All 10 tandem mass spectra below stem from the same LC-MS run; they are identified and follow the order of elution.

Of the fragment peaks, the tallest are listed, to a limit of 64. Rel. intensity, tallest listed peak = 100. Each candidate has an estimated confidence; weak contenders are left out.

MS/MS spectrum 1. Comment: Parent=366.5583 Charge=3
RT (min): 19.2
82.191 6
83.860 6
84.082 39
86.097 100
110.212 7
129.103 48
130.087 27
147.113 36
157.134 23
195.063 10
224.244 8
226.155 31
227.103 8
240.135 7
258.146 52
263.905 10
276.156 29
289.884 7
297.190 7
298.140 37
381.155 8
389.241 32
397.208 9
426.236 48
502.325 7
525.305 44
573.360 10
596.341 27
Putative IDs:
* KPEAVAIIEK (0.99)
What each peak is:
- imm(L/I), 86.097
- y2-H2O+, 258.146
- b4+, 426.236
- y1-H2O+, 129.103
- b5+, 525.305
- imm(K-NH3), 84.082
- internal-PEA, 298.140
- y1+, 147.113
- y3+, 389.241
- b2+, 226.155
- y2+, 276.156
- y1-NH3+, 130.087
- b6+, 596.341
- y5+, 573.360
- internal-PEAV, 397.208
- internal-PE, 227.103
- y4+, 502.325

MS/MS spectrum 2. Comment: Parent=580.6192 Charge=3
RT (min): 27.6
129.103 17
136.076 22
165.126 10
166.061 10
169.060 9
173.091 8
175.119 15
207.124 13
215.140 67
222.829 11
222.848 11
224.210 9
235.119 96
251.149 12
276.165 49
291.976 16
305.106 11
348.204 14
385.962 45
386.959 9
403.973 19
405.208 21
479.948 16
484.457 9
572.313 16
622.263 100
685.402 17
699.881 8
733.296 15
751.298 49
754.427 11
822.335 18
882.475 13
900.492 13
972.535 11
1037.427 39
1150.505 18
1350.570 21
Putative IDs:
* ELLPHISQAEGC(+57.02)ETR (0.99)
What each peak is:
- y5+, 622.263
- internal-PH, 235.119
- a2+, 215.140
- y6+, 751.298
- y2+, 276.165
- y9+, 1037.427
- y3+, 405.208
- y7+, 822.335
- y10+, 1150.505
- b6-H2O+, 685.402
- b5-H2O+, 572.313
- y1+, 175.119
- y6-H2O+, 733.296
- internal-LPH, 348.204
- b8-H2O+, 900.492
- internal-PH-CO, 207.124
- internal-HI, 251.149

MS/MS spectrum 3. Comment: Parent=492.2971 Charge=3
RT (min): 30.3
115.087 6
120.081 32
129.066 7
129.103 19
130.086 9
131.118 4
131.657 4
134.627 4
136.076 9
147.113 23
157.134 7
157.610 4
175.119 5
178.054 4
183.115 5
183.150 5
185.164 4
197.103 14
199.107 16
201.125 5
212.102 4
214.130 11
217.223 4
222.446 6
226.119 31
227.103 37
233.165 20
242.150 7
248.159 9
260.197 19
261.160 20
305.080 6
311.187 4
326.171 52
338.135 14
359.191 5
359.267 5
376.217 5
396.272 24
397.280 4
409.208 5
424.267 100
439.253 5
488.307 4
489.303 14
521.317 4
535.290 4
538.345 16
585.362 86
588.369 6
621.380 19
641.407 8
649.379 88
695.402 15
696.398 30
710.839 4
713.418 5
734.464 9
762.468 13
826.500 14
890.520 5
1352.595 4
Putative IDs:
* GRPLPQIQPEVLK (0.99)
What each peak is:
- b4+, 424.267
- b6+, 649.379
- y5+, 585.362
- internal-PEV, 326.171
- internal-PE, 227.103
- internal-PQ, 226.119
- y6-NH3+, 696.398
- a4+, 396.272
- y1+, 147.113
- b5++, 261.160
- y2+, 260.197
- y1-H2O+, 129.103
- a6+, 621.380
- internal-PE-CO, 199.107
- y6-H2O+, 695.402
- b2-NH3+, 197.103
- y7+, 826.500
- b7+, 762.468
- b2+, 214.130
- a7+, 734.464
- y1-NH3+, 130.086
- internal-QI, 242.150
- b8+, 890.520
- y3+, 359.267
- internal-PEVL, 439.253
- y6+, 713.418
- y4+, 488.307
- b5+, 521.317
- b3+, 311.187

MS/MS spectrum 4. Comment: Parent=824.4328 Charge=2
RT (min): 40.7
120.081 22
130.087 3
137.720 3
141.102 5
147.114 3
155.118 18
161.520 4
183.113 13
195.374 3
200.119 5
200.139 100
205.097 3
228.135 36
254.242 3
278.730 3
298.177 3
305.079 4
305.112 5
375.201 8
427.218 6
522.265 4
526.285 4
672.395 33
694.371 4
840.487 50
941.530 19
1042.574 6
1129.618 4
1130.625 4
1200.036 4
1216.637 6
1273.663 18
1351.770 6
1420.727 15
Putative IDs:
* NIFGSSTTPAPVTEVK (0.99)
What each peak is:
- a2+, 200.139
- y8+, 840.487
- b2+, 228.135
- y6+, 672.395
- imm(F), 120.081
- y9+, 941.530
- b13+, 1273.663
- y14+, 1420.727
- b3+, 375.201
- y12+, 1216.637
- y10+, 1042.574
- internal-PVTE, 427.218
- internal-PVTEV, 526.285
- y11+ 13C, 1130.625
- y11+, 1129.618
- y1+, 147.114
- internal-PVT, 298.177
- internal-FG, 205.097
- y1-NH3+, 130.087

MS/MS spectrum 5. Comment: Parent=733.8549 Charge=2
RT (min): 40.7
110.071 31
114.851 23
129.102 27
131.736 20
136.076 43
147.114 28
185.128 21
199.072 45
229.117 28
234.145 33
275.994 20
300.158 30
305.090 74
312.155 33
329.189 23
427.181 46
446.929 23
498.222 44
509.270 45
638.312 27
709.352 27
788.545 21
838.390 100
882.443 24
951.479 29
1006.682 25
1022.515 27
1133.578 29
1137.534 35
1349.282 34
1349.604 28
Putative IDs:
* ESLDALEAEYQAK (0.99)
What each peak is:
- y7+, 838.390
- b4-H2O+, 427.181
- b2-H2O+, 199.072
- y4+, 509.270
- b5-H2O+, 498.222
- imm(Y), 136.076
- y10+, 1137.534
- b3-H2O+, 312.155
- internal-LDA, 300.158
- y8+, 951.479
- internal-LD, 229.117
- y1+, 147.114
- y5+, 638.312
- y9+, 1022.515
- y1-H2O+, 129.102
- y6+, 709.352
- internal-AL, 185.128

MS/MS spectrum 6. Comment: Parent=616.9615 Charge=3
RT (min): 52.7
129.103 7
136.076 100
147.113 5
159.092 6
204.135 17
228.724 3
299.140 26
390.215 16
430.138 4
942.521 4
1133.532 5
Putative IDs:
* YYVDNDHPGWLVWGK (0.90)
What each peak is:
- imm(Y), 136.076
- a2+, 299.140
- y2+, 204.135
- y3+, 390.215
- y1-H2O+, 129.103
- imm(W), 159.092
- y1+, 147.113
- y8+, 942.521

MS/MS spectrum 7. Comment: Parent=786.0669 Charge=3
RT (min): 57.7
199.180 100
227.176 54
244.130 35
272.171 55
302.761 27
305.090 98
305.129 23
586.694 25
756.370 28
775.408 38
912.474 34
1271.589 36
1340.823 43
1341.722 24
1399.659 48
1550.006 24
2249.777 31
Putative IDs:
* LLDSLTAAATGATEEHFNELPR (0.90)
What each peak is:
- a2+, 199.180
- y2+, 272.171
- b2+, 227.176
- y12+, 1399.659
- y6+, 775.408
- y10+, 1271.589
- internal-TAA, 244.130
- y7+, 912.474

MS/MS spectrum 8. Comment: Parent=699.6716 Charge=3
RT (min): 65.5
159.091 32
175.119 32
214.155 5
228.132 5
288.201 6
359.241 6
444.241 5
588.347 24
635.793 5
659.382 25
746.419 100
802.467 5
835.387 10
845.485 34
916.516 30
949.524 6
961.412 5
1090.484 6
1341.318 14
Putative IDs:
* IGSSVEFDWC(+57.02)AVSATQALR (0.99)
What each peak is:
- y7+, 746.419
- y8+, 845.485
- imm(W), 159.091
- y1+, 175.119
- y9+, 916.516
- y6+, 659.382
- y5+, 588.347
- b8+, 835.387
- y2+, 288.201
- y3+, 359.241
- b5+, 444.241

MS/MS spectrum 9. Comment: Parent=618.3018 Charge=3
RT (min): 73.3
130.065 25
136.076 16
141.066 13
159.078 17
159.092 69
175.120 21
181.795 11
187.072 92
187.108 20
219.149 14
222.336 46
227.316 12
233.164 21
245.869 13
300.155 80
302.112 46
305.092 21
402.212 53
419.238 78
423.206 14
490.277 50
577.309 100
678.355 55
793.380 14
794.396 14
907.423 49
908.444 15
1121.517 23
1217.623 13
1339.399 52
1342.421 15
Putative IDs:
* GELFVWDVNDTSAPFR (0.99)
What each peak is:
- y5+, 577.309
- b2+, 187.072
- b3+, 300.155
- y3+, 419.238
- imm(W), 159.092
- y6+, 678.355
- y3-NH3+, 402.212
- y4+, 490.277
- y8+, 907.423
- internal-WD, 302.112
- y10+, 1121.517
- y1+, 175.120
- a2+, 159.078
- y7+, 793.380

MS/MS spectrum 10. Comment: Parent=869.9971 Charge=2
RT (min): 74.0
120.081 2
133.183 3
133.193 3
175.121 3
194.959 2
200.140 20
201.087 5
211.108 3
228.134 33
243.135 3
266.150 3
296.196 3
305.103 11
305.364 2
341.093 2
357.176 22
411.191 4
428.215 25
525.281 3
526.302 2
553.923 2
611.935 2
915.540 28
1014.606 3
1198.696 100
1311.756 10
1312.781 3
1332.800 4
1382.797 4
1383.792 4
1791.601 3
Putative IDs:
* NLEALPSVPAGVVFGIR (0.90)
What each peak is:
- y12+, 1198.696
- b2+, 228.134
- y9+, 915.540
- b4+, 428.215
- b3+, 357.176
- a2+, 200.140
- internal-EA, 201.087
- b4-NH3+, 411.191
- y14+ 13C, 1383.792
- y14+, 1382.797
- b2-NH3+, 211.108
- internal-LE, 243.135
- y10+, 1014.606
- y1+, 175.121
- imm(F), 120.081

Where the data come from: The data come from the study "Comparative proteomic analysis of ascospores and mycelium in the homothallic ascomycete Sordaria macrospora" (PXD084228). Taxonomy: Sordaria macrospora. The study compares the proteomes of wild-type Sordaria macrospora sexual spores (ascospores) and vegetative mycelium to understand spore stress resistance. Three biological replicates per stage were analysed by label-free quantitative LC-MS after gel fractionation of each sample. Sample conditions: genotype: wild type; medium: SWG medium. Digestion: trypsin. Instrument: Q Exactive HF, HCD.